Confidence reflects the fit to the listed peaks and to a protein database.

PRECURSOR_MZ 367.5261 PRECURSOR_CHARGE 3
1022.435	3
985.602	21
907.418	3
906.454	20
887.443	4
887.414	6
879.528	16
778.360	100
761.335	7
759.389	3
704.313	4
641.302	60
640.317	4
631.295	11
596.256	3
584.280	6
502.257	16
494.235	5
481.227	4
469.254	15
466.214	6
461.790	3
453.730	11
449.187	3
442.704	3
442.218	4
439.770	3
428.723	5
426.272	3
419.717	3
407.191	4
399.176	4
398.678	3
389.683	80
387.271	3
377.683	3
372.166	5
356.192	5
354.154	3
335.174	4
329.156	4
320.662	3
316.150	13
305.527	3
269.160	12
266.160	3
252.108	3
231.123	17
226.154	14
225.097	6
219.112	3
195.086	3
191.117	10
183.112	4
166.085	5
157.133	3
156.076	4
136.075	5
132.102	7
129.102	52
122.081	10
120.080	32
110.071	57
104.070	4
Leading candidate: KAFNHFSHL
Confidence: 0.98
PTMs: none
Theoretical neutral mass: 1099.5563 Da
Mass error: +0.1 ppm
Matched intensity: 17%
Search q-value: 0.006
Protein match: Zinc finger protein 85 (ZNF85, Q03923)
Position in protein: 377-385
Order taken from the database: K1-F3, H5-F6
Explained peaks: imm(H) 110.071; imm(F) 120.080; y1+ 132.102; b2-NH3+ 183.112; y2+ 269.160; y5++ 320.662; y3+ 356.192; y6++ 377.683; y7-NH3++ 442.704; y5+ 640.317

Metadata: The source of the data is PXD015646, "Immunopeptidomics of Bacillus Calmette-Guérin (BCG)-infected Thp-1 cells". Conditions of this sample: organism: Homo sapiens infected with Mycobacterium bovis BCG; strain: THP-1; material: macrophage-like cells (PMA-differentiated); treatment: infection with BCG-GFP; extract: HLA class I-bound peptides (W6/32 immunoprecipitation); fraction: pooled odd HPLC fractions. Data were acquired on peptides that had not been treated with a protease. Mass spectrometer used: Orbitrap Fusion Lumos.